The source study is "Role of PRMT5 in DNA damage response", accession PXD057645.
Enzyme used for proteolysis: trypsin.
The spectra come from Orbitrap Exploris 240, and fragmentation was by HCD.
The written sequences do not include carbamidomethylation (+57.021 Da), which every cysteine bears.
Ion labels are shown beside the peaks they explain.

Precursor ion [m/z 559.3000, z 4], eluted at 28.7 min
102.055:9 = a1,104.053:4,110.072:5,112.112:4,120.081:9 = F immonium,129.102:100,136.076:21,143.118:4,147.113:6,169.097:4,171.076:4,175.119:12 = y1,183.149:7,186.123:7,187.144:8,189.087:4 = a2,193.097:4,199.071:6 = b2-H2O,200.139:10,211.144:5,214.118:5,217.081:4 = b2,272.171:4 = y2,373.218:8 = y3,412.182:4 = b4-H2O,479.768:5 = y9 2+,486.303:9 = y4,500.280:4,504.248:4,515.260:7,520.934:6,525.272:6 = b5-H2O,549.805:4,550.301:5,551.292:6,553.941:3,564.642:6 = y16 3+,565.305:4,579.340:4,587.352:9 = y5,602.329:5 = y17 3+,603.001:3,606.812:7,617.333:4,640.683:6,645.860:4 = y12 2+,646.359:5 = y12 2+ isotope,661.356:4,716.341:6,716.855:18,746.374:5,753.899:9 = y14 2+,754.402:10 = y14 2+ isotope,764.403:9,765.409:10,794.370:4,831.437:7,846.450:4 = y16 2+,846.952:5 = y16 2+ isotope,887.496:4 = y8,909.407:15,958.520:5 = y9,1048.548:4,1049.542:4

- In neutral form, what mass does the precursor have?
  Applying (m/z − 1.00728) × 4 yields 2233.171 Da.

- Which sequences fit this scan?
  1. ESVNLGKSEGFKAGDKTLTPR: secure, 99%